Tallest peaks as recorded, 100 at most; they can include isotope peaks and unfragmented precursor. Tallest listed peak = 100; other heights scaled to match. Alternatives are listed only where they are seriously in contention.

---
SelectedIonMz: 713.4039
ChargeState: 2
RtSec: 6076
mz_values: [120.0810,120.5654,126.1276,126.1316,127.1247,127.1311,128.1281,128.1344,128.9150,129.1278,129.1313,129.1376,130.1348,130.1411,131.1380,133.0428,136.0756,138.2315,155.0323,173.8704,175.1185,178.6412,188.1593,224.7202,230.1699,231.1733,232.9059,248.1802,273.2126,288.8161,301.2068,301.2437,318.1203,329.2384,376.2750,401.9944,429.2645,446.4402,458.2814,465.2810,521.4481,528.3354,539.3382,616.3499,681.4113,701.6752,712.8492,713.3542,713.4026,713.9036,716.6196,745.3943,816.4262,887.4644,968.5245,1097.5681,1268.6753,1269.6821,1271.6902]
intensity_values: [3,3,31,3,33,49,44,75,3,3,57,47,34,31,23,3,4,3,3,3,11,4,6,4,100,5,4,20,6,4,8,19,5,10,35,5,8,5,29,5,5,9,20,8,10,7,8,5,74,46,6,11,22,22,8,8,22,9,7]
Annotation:
tag reporter: 126.1276
tag reporter: 126.1316
tag reporter: 127.1247
tag reporter: 127.1311
tag reporter: 128.1281
tag reporter: 128.1344
tag reporter: 129.1278
tag reporter: 129.1313
tag reporter: 129.1376
tag reporter: 130.1348
tag reporter: 130.1411
tag reporter: 131.1380
Imm-Y: 136.0756
whole tag: 230.1699
whole tag M+1: 231.1733
a1: 301.2437
b1: 329.2384
y1: 376.2750
b2: 458.2814
y2: 539.3382
b4: 616.3499
y4: 681.4113
precursor²⁺: 713.4026
precursor²⁺ M+1: 713.9036
b5: 745.3943
b6: 816.4262
b7: 887.4644
y7: 968.5245
y8: 1097.5681
Possible sequences:
#1 [TMT6plex]-VEASEAAYK[TMT6plex] (prob. 99%)
Modifications: a TMT 6/10/11-plex tag on the N-terminus and a TMT 6/10/11-plex tag on K9 | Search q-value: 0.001 | Protein match: 14-3-3 protein eta (YWHAH, Q04917) | Organism: Homo sapiens

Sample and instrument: Organism: Homo sapiens. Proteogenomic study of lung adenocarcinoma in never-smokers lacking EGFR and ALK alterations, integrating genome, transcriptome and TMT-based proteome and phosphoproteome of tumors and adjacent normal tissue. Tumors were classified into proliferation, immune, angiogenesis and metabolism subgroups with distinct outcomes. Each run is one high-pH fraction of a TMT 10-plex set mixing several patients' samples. Recorded for this sample: material: lung tissue; clinical group: never-smoker lung adenocarcinoma without EGFR or ALK alteration; extract: tryptic peptides, high-pH reversed-phase fraction, global proteome; fraction: 6. Proteolytic enzyme: trypsin. Mass spectrometer: Q Exactive. Fragmentation method: HCD.